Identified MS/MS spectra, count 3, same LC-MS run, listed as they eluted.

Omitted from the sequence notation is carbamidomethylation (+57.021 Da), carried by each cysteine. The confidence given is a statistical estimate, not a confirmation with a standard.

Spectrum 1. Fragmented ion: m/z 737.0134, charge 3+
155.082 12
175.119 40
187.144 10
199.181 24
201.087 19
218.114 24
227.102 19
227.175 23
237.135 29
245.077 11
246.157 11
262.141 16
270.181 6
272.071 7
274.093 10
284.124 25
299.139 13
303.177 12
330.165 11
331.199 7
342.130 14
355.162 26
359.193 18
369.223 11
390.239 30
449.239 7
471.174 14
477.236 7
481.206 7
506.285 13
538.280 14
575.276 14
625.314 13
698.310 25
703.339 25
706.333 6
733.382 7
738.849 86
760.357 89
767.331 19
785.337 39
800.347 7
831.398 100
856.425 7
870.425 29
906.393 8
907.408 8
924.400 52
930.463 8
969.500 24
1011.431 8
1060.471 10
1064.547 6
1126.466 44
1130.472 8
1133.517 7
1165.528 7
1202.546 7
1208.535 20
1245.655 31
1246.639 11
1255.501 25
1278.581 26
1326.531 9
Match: GPGTAGEQPEPGEAVAGGAAEEAR with an M+1 precursor, probability 0.90
Formula: C90H142N28O37
Bonds covered: 10 of 23
Observed mass: 2208.018 Da (M+1 peak)
Fragment assignments:
155.082 → b2
175.119 → y1
246.157 → y2
284.124 → internal EPG
355.162 → internal EQP
575.276 → y5
698.310 → b8
703.339 → y7
760.357 → y8
831.398 → y9
906.393 → b10-H2O
924.400 → b10
930.463 → y10
1060.471 → b12-H2O

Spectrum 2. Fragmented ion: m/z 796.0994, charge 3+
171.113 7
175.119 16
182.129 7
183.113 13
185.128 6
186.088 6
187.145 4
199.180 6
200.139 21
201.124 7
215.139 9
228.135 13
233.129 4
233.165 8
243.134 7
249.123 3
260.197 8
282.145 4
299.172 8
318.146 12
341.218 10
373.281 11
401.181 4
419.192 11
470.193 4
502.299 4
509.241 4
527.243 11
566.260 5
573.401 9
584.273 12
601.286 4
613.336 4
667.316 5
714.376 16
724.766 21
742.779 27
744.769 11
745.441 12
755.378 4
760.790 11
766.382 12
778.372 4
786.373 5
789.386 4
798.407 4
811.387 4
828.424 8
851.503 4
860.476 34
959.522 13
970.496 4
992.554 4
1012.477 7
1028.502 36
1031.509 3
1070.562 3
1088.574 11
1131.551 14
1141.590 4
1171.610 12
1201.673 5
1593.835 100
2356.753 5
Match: QVANMTKPTTIIEVN(+0.98)GDTVIIK, probability 0.90
Formula: C104H180N26O35S
Precursor mass error: -2.6 ppm
Bonds covered: 10 of 21
Observed mass: 2385.276 Da
Fragment assignments:
187.145 → y3++
200.139 → a2
228.135 → b2
260.197 → y2
282.145 → b3-NH3
299.172 → b3
373.281 → y3
573.401 → y5
714.376 → b13++
745.441 → y7
755.378 → b7-H2O
860.476 → y8
1070.562 → y10-H2O
1088.574 → y10
1201.673 → y11

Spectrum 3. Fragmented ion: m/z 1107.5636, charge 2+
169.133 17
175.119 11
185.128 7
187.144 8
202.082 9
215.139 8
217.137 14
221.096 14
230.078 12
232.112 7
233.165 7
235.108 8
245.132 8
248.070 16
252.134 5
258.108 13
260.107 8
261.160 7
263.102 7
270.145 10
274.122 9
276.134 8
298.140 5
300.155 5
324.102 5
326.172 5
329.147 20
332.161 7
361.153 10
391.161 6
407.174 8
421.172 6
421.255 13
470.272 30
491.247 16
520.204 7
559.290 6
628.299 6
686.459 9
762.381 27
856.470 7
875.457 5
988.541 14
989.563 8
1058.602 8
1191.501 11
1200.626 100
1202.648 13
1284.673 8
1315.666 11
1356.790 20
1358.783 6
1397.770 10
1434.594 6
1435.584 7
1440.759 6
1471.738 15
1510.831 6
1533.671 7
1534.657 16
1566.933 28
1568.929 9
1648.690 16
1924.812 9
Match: NDVLDALGVDPDLLPEDFVR with an M+2 precursor, probability 0.99
Formula: C98H154N24O34
Bonds covered: 11 of 19
Observed mass: 2213.113 Da (M+2 peak)
Fragment assignments:
175.119 → y1
202.082 → a2
230.078 → b2
300.155 → internal LDA
326.172 → internal PDL
329.147 → b3
421.255 → y3
628.299 → b6
762.381 → y6
875.457 → y7
988.541 → y8
1200.626 → y10
1315.666 → y11
1471.738 → y13

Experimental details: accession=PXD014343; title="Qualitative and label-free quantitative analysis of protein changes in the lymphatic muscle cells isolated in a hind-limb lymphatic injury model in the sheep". Organism: Ovis aries. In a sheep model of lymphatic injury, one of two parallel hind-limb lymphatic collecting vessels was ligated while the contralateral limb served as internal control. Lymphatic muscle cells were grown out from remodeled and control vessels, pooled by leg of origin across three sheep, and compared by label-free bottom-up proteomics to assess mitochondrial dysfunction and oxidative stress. Conditions of this sample: material: primary lymphatic muscle cells (cultured); medium: DMEM high glucose with 10% fetal bovine serum; pooling: cells pooled from three sheep by leg of origin. Digestion protease: trypsin. For these measurements the instrument was Q Exactive.